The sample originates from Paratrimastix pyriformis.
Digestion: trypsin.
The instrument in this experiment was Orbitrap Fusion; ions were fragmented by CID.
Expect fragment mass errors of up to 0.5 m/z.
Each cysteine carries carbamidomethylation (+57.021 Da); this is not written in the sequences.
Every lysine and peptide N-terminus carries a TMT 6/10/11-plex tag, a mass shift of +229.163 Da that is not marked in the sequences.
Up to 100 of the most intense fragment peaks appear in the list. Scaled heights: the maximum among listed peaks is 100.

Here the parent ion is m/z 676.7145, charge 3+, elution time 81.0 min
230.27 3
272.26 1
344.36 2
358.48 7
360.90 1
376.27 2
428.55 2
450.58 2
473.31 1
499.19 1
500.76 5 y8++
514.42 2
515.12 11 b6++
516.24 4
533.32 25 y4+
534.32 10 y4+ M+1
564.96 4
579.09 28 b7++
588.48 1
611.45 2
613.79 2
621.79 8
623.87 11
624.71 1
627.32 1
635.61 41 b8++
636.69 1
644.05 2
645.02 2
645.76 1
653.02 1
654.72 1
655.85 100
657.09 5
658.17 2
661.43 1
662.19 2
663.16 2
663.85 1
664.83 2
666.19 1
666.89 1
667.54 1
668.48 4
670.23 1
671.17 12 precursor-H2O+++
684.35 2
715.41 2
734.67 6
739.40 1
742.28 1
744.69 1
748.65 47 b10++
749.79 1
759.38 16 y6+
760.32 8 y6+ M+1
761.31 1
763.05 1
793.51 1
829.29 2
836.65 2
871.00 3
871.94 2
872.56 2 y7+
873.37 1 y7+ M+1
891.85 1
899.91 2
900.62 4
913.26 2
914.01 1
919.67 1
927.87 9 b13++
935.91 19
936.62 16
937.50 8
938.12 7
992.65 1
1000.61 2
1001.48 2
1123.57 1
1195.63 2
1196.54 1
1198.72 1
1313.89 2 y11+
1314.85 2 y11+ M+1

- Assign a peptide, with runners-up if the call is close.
  GAKPSEQLPEPFNR - 0.99

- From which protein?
  Vps51 (PAPYR_5388, A0ABQ8UI03), residues 788 to 801.